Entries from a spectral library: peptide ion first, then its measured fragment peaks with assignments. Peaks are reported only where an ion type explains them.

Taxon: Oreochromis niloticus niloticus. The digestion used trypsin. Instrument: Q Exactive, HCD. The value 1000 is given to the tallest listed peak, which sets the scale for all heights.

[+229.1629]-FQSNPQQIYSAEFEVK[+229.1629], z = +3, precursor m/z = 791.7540
	101.071/154 = immonium Q
	102.055/55 = immonium E
	120.081/279 = immonium F
	136.076/365 = immonium Y
	159.077/67 = internal-SA
	201.087/45 = internal-AE
	212.103/41 = internal-NP
	226.118/446 = internal-PQ
	230.170/633 = intact tag
	249.123/39 = internal-EF-CO
	277.118/72 = internal-EF
	288.119/47 = internal-SAE
	354.176/290 = internal-PQQ
	376.275/697 = y1
	377.239/81 = b1
	475.344/457 = y2
	505.297/149 = b2
	592.329/162 = b3
	604.386/279 = y3
	678.377/95 = a4
	688.361/72 = b4-H2O
	706.372/1000 = b4
	751.455/308 = y4
	880.495/110 = y5
	931.483/183 = b6
	951.534/109 = y6
	1038.567/146 = y7
	1059.540/234 = b7
	1172.628/75 = b8
	1201.628/110 = y8
Match probability: 99%

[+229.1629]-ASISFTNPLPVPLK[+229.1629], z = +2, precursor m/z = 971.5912
	120.081/42 = immonium F
	169.133/57 = internal-PV-CO
	183.149/59 = internal-PL-CO
	197.128/43 = internal-PV
	211.144/47 = internal-PL
	216.098/25 = internal-TN
	230.170/331 = intact tag
	273.212/70 = a1
	301.207/139 = b1
	308.196/26 = internal-PLP
	325.186/16 = internal-NPL
	360.244/38 = a2
	370.229/20 = b2-H2O
	376.275/350 = y1
	388.239/226 = b2
	407.265/30 = internal-PLPV
	473.328/94 = a3
	483.312/24 = b3-H2O
	489.359/33 = y2
	501.323/174 = b3
	560.361/18 = a4
	568.400/17 = y3-H2O
	570.345/37 = b4-H2O
	586.412/1000 = y3
	588.355/194 = b4
	685.481/33 = y4
	707.429/54 = a5
	717.413/44 = b5-H2O
	735.423/125 = b5
	782.533/379 = y5
	808.474/27 = a6
	818.460/38 = b6-H2O
	836.471/149 = b6
	895.615/26 = y6
	922.518/51 = a7
	932.502/56 = b7-H2O
	950.513/363 = b7
	963.083/39 = precursor-NH3 2+
	992.669/128 = y7
	1047.565/63 = b8
	1106.710/24 = y8
	1132.656/45 = a9
	1143.631/19 = b9-NH3
	1160.649/151 = b9
	1207.762/21 = y9
	1328.775/18 = a11
	1356.771/52 = b11
	1441.866/16 = y11
Match probability: 99%

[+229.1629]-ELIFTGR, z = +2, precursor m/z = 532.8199
	102.055/114 = immonium E
	112.087/336 = immonium R-NH3
	120.081/1000 = immonium F
	157.109/60 = y1-H2O
	158.093/610 = y1-NH3
	159.077/68 = internal-TG
	175.119/911 = y1
	215.114/332 = y2-NH3
	221.129/67 = internal-FT-CO
	227.176/67 = internal-LI
	230.171/697 = intact tag
	231.113/130 = internal-FT-H2O
	232.141/190 = y2
	249.124/68 = internal-FT
	316.162/233 = y3-NH3
	331.219/280 = a1
	333.189/113 = y3
	359.214/605 = b1
	444.303/139 = a2
	463.231/166 = y4-NH3
	472.298/750 = b2
	480.258/172 = y4
	523.814/93 = precursor-H2O 2+
	557.387/119 = a3
	585.382/933 = b3
	593.342/155 = y5
	704.459/62 = a4
	706.427/400 = y6
	732.451/389 = b4
	833.500/126 = b5
Match probability: 85%
Alternative assignments: [+229.1629]-EILFTGR (prob. 15%)

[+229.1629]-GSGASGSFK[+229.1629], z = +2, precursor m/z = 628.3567
	120.081/23 = immonium F
	230.170/1000 = intact tag
	259.197/64 = a1
	287.192/122 = b1
	346.229/57 = a2
	374.225/91 = b2
	376.276/305 = y1
	403.251/30 = a3
	431.246/128 = b3
	474.289/77 = a4
	502.283/128 = b4
	523.347/85 = y2
	561.321/31 = a5
	589.316/108 = b5
	610.381/68 = y3
	619.353/144 = precursor-H2O 2+
	646.339/64 = b6
	667.399/112 = y4
	705.376/43 = a7
	733.370/118 = b7
	754.432/116 = y5
	825.470/48 = y6
	852.443/46 = a8
	880.442/69 = b8
	882.493/74 = y7
	969.522/67 = y8
Match probability: 99%